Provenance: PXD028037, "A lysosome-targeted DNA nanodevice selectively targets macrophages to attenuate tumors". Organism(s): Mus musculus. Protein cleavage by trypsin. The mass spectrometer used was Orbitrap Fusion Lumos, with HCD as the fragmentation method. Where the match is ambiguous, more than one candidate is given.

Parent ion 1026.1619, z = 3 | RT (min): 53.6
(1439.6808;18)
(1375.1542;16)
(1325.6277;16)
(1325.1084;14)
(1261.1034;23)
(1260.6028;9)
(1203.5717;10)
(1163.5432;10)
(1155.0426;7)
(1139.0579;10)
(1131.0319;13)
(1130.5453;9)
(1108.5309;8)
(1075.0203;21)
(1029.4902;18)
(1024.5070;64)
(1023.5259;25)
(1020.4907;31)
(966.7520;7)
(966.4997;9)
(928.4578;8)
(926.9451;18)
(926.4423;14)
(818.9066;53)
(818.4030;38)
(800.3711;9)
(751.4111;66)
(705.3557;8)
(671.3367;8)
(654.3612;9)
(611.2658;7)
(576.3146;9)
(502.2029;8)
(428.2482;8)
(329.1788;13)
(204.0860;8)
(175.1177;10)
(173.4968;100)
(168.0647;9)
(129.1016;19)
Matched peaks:
175.1177  y1
654.3612  y6
751.4111  y7
966.4997  y9
1023.5259  y10
576.3146  y11^2
705.3557  y13^2
818.4030  y15^2
926.4423  y17^2
1024.5070  y19^2
1075.0203  y20^2
1139.0579  y21^2
1203.5717  y22^2
1260.6028  y23^2
1325.1084  y24^2
329.1788  b3
428.2482  b4
671.3367  b6
800.3711  b7
1029.4902  b9
1163.5432  b21^2
1130.5453  y21-17^2
1108.5309  b10-18
1155.0426  b21-17^2
1020.4907  p-17^3
818.9066  y15^2+i
926.9451  y17^2+i
1261.1034  y23^2+i
Leading candidate: AKEVENEQTPVSEPEEEKGSQPGPPVER (prob. 0.99)
Modified residues: none; Chemical formula: C129H206N36O51; Explained intensity: 70%; Bond coverage: 16 of 27; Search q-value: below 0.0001; From protein: Band 4.1-like protein 2 (Epb41l2, O70318); Protein's organism: Mus musculus; Neutral mass: 3075.464 Da